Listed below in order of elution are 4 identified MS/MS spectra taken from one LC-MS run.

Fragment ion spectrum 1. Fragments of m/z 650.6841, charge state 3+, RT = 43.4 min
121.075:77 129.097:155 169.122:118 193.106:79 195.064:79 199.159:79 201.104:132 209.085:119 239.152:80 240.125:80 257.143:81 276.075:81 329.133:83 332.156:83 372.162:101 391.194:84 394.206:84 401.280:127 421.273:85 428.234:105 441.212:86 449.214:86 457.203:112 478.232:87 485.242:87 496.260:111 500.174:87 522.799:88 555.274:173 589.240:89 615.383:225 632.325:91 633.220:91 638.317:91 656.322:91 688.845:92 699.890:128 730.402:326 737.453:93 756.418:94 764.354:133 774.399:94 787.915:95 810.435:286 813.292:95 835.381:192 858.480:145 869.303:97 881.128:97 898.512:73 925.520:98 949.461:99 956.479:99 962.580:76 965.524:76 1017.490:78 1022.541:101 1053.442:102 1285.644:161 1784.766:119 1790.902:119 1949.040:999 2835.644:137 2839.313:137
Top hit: SDKFVSELWKDVDRII - probable
Share of listed intensity explained: 16%
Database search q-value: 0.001
Protein: Myosin-9 (MYH9, P35579)
Order taken from the database: S1-K3, V5-L8, V12-D13, R14-I16
Ions assigned: 401.280 y3, 615.383 y5, 730.402 y6, 858.480 y7, 522.799 y8++, 810.435 y13++, 478.232 b4

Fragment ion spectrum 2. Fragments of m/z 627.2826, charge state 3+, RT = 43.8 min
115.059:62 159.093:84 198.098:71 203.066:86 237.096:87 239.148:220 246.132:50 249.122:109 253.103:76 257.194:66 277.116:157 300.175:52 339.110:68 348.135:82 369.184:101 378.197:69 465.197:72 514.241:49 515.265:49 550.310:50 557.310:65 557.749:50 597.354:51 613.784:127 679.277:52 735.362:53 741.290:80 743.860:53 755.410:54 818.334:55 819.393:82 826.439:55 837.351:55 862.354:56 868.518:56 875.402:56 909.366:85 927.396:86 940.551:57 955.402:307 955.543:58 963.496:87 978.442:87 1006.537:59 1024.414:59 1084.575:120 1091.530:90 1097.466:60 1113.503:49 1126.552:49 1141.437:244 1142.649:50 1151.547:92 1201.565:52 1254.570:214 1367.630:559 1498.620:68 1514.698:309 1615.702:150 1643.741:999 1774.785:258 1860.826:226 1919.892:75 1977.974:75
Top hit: FESWMHHWLLFEMS - secure
Share of listed intensity explained: 51%
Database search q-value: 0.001
Protein: HLA class II histocompatibility antigen gamma chain (CD74, P04233)
Order taken from the database: F1-E2, S3-H6
Ions assigned: 237.096 y2, 277.116 b2, 818.334 b6, 955.402 b7, 1141.437 b8, 1254.570 b9, 1367.630 b10, 1514.698 b11, 1643.741 b12, 1774.785 b13, 348.135 y3-H2O, 1498.620 y11-H2O, 249.122 a2, 927.396 a7, 300.175 internal-WL, 550.310 internal-HWLL, 159.093 imm. W

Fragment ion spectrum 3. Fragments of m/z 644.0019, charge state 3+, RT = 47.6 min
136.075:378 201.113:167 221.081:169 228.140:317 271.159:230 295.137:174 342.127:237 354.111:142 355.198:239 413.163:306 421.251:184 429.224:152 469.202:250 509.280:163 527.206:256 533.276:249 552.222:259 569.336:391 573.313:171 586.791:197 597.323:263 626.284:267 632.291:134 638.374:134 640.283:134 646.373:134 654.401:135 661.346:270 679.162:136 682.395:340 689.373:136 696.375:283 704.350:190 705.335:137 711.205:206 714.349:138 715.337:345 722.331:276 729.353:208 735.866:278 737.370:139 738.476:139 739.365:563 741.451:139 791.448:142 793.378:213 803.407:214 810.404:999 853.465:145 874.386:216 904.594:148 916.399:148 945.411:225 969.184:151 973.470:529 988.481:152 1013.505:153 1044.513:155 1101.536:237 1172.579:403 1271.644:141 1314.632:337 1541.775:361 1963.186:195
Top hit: INPDEAVAYGAAVQAAILSG - probable
Share of listed intensity explained: 34%
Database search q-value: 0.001
Protein: Heat shock cognate 71 kDa protein (HSPA8, P11142)
Order taken from the database: I1-N2, P3-A6, G10-A11, Q14-A16, I17-G20
Ions assigned: 228.140 b2, 640.283 b6, 739.365 b7, 810.404 b8, 973.470 b9, 1101.536 b11, 1172.579 b12, 1271.644 b13, 1541.775 b16, 552.222 b5-NH3, 722.331 b7-NH3, 793.378 b8-NH3, 342.127 internal-PDE, 136.075 imm. Y

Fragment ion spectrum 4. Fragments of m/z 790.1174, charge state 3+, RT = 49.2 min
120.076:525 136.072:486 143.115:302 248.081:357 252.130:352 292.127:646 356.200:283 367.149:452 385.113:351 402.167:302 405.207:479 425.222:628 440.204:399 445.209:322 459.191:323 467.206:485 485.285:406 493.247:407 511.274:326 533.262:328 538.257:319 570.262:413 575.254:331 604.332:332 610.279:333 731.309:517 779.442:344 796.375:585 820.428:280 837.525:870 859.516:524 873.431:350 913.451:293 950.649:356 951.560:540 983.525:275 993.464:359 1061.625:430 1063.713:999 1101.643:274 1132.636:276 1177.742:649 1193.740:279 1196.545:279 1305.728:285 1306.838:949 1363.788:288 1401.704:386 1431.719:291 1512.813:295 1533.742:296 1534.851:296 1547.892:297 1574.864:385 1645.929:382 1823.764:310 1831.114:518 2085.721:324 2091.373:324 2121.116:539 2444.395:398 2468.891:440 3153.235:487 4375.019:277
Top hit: IAGLNVLRIINEPTAAAIAYGLD - probable
Share of listed intensity explained: 29%
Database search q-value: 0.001
Order taken from the database: I1-R8, P13-A17, Y20-G21, L22-D23
Ions assigned: 467.206 y4, 538.257 y5, 837.525 b8, 950.649 b9, 1063.713 b10, 1177.742 b11, 1306.838 b12, 859.516 b17++, 1831.114 b18, 951.560 b19++, 1061.625 b21++, 1401.704 y14-NH3, 779.442 b15-H2O++, 356.200 internal-AGLN

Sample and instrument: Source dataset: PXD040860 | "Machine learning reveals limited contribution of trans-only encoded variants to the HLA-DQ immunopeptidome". The sample under study is from Homo sapiens. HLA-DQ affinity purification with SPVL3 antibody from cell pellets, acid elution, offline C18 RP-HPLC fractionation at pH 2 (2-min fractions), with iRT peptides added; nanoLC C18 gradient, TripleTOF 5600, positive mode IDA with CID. Conditions of this sample: run type: fraction series; strain: IHW09013; material: HLA-homozygous B lymphoblastoid cells; medium: RPMI with 15% fetal bovine serum and sodium pyruvate; extract: HLA-DQ-bound peptides (SPVL3 antibody affinity eluate); fraction: RP-HPLC fraction 28. The samples were not digested with a protease. Acquired on TripleTOF 5600.